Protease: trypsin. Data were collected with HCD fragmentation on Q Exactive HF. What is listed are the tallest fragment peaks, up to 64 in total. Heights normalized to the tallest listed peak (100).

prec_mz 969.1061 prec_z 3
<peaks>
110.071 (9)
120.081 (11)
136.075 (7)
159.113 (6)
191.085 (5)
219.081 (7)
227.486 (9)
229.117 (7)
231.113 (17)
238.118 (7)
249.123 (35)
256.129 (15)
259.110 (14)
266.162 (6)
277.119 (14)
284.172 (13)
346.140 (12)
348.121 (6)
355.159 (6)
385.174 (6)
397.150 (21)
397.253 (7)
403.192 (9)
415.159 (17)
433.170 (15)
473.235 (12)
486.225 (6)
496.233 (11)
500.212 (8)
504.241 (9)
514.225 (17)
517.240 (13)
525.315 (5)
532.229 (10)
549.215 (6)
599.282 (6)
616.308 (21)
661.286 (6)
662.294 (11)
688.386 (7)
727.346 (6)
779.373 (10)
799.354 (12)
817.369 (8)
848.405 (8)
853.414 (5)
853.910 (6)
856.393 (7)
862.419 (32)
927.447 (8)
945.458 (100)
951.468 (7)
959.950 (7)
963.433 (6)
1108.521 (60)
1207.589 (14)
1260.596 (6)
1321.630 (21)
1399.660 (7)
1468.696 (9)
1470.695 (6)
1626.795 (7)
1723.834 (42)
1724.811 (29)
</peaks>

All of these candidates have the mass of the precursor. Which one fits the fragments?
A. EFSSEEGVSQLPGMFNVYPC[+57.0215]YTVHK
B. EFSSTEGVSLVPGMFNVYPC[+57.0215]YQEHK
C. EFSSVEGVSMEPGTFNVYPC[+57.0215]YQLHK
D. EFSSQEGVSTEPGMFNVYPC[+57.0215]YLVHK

Answer: C, EFSSVEGVSMEPGTFNVYPC[+57.0215]YQLHK. Totals of matched b and y ions: 2 for A, 2 for B, 15 for C and 4 for D.

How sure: very strong, 99%
Peaks accounted for: 110.071 -> immonium H; 120.081 -> immonium F; 136.075 -> immonium Y; 191.085 -> int. SM-CO; 219.081 -> int. SM; 229.117 -> int. VE; 238.118 -> int. PGT-H2O; 249.123 -> a2; 256.129 -> int. PGT; 259.110 -> b2-H2O; 266.162 -> y2-H2O; 277.119 -> b2; 284.172 -> y2; 346.140 -> b3-H2O; 348.121 -> int. SME; 385.174 -> int. EPGT; 397.253 -> y3; 433.170 -> b4-H2O; 473.235 -> y7^2; 517.240 -> int. PGTFN; 525.315 -> y4; 549.215 -> int. PC[+57.0215]YQ; 616.308 -> int. PGTFNV; 661.286 -> b6-H2O; 662.294 -> int. PC[+57.0215]YQL; 688.386 -> y5; 799.354 -> int. PC[+57.0215]YQLH; 817.369 -> b8-H2O; 848.405 -> y6; 853.414 -> y14-H2O^2; 853.910 -> y14-NH3^2; 862.419 -> y14^2; 945.458 -> y7; 963.433 -> p-NH3^3; 1108.521 -> y8; 1207.589 -> y9; 1321.630 -> y10; 1468.696 -> y11; 1626.795 -> y13; 1723.834 -> y14